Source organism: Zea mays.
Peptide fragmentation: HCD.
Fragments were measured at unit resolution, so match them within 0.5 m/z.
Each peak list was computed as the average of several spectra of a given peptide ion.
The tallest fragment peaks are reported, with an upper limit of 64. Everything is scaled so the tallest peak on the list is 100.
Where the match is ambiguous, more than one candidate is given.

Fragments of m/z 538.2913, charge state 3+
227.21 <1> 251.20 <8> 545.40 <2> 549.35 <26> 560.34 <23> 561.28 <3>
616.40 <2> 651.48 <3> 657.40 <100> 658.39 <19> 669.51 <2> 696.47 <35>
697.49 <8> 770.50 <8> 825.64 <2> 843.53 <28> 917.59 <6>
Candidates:
  HLLNAFFLPAGEQR [90%]
Modified residues: none
Peak assignments: 657.40 = y6; 696.47 = b6; 843.53 = b7; 549.35 = b5; 560.34 = y5; 658.39 = y6 isotope; 697.49 = b6 isotope; 770.50 = y7; 251.20 = b2; 917.59 = y8; 561.28 = y5 isotope